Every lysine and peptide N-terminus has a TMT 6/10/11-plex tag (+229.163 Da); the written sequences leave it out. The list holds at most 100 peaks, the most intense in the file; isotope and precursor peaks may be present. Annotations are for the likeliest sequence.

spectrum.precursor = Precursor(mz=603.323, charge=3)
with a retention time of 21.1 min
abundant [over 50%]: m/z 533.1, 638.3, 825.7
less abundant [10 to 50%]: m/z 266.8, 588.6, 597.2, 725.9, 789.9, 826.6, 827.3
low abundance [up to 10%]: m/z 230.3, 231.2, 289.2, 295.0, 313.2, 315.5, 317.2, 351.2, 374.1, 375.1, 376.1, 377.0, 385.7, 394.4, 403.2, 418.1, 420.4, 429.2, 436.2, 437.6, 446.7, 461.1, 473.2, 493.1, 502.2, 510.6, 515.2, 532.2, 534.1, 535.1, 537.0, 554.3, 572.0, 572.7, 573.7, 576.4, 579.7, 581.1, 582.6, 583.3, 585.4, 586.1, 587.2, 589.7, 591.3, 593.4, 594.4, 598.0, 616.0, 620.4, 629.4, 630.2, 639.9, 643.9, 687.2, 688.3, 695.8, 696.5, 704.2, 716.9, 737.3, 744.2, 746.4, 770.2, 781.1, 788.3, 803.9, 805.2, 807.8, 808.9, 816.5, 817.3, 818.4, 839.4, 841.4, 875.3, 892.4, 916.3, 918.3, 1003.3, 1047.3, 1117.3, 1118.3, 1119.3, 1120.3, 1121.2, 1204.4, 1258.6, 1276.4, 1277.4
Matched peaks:
266.8,y2++
317.2,b1
376.1,y1
377.0,y1 isotope
403.2,y5++
446.7,y6++
532.2,y2
533.1,b3
534.1,b3 isotope
597.2,precursor-H2O+++
638.3,y10++
695.8,y11++
716.9,b12++
746.4,y12++
788.3,b6
875.3,y6-NH3
916.3,b7
1276.4,b11
1277.4,b11 isotope
Likeliest peptide: STDAPSQSTGDRK [confident]
Share of listed intensity explained: 49%
Cleavages seen: 8 of 12
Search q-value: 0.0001
Organism: Homo sapiens
Neutral mass: 1806.947 Da
Residues whose order the peaks leave open: A4-S6, T9-D11

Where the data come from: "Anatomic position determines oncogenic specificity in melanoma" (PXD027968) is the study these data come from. Species: Homo sapiens. Sample conditions: strain: WM3918; material: melanoma cells; genotype: CRKL overexpression; extract: anti-V5 immunoprecipitation; multiplexed groups: V5-tagged CRKL bait (6 replicates) and untagged CRKL control (5 replicates). Digestion: trypsin. MS2 spectra: CID, acquired on Orbitrap Fusion Lumos. Low-resolution MS/MS; allow 0.5 m/z on fragment masses.